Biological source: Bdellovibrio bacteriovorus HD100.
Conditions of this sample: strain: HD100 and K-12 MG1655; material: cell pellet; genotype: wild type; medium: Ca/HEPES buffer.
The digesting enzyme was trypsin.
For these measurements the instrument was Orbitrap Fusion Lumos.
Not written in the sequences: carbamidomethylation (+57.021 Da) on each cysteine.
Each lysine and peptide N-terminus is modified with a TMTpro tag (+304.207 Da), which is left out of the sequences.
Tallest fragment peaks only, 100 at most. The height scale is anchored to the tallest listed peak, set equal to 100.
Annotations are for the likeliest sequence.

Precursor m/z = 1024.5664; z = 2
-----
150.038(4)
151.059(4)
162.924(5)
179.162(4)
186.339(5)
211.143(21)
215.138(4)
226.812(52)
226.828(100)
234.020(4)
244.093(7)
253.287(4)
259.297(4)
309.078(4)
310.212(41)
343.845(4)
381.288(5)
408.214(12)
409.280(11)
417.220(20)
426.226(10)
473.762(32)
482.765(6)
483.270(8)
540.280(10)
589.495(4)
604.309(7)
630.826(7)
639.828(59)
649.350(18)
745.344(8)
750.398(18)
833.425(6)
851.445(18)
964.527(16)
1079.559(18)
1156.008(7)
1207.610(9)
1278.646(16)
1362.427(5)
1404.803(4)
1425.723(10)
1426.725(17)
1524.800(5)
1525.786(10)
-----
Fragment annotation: 215.14 (y2 +VP); 649.35 (b3 +DTQ); 750.40 (b4 +T); 851.45 (b5 +T); 964.53 (b6 +L); 1079.56 (b7 +D); 1207.61 (b8 +Q); 1278.65 (b9 +A); 1425.72 (b10 +F); 1524.80 (b11 +V); 409.28 (y4-H2O); 833.43 (b5-H2O); 310.21 (internal-VPL); 1426.73 (b10 M+1)
Candidate: DTQTTLDQAFVPLVVP, 99%
Error: +1.0 ppm
Intensity explained: 32%
Bond coverage: 10 of 15
Protein match: Spb1 gene forserine protease (AJ428902) related protein (Bd2273, Q6MKV4)
Position in protein: 125-140
Residues whose order the peaks leave open: D1-Q3, P12-V14, V15-P16